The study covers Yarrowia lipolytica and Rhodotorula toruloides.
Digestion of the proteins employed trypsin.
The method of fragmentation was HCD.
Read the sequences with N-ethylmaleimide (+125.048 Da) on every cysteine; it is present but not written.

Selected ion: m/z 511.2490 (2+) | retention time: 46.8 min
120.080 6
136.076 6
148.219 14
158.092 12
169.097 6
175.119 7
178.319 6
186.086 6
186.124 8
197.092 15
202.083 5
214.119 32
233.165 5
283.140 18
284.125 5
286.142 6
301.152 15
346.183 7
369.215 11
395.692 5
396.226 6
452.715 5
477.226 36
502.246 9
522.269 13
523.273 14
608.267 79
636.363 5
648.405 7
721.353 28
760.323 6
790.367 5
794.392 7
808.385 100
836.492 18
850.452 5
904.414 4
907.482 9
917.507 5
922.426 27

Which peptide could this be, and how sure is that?
VNSLMMNGR, 0.99

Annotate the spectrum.
- y7, 808.385
- y5, 608.267
- y4, 477.226
- b2, 214.119
- y6, 721.353
- y8, 922.426
- b3-H2O, 283.140
- b2-NH3, 197.092
- b3, 301.152
- y1-NH3, 158.092
- precursor-H2O^2, 502.246
- a2, 186.124
- y1, 175.119
- y3, 346.183
- b4-H2O, 396.226
- b7, 790.367
- y8-H2O^2, 452.715
- internal-NS, 202.083
- y7-H2O^2, 395.692
- b3-NH3, 284.125
- y8-H2O, 904.414